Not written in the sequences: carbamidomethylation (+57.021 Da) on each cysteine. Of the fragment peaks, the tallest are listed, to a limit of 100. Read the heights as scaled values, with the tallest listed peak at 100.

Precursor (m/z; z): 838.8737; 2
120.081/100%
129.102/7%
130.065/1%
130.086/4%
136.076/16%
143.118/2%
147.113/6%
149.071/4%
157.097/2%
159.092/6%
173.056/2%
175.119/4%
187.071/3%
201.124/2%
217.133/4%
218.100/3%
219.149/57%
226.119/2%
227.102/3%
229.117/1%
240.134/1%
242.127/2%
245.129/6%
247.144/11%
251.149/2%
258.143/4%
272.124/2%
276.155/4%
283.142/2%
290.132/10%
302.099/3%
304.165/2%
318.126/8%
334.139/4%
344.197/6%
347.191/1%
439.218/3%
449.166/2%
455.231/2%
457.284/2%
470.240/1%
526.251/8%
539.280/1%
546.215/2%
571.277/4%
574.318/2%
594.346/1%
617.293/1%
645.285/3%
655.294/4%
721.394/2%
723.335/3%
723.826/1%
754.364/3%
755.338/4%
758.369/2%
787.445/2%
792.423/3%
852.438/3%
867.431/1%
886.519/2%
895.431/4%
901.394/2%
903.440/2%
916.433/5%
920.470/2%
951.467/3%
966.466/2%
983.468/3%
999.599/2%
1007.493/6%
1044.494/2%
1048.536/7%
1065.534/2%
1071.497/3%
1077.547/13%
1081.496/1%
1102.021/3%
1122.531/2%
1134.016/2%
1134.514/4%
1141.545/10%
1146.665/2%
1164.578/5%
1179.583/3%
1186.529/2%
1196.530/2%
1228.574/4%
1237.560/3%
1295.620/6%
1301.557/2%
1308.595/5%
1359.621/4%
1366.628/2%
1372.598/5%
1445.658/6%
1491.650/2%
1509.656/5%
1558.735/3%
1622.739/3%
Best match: WMMSPQGSGFMYVR
Est. probability: 90%
Other candidates: none found
Chemical formula: C75H109N19O19S3; Calculated monoisotopic mass: 1675.7309 Da; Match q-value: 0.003; Observed mass: 1675.733 Da
Peaks accounted for:
175.119,y(1) +R
916.433,y(8)
1044.494,y(9) +Q
1141.545,y(10) +P
571.277,y(10) 2+
1228.574,y(11) +S
1359.621,y(12) +M
318.126,b(2) +WM
449.166,b(3) +M
290.132,a(2)
283.142,PQG internal
120.081,imm. F
136.076,imm. Y
159.092,imm. W

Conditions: Conditions of this sample: organism: Metallosphaera javensis and Candidatus Micrarchaeota ARM-1; material: whole cells; treatment: co-culture with symbiont ARM-1. Proteolysis was carried out with trypsin. Fragmentation by HCD; spectra measured on Orbitrap Exploris 480.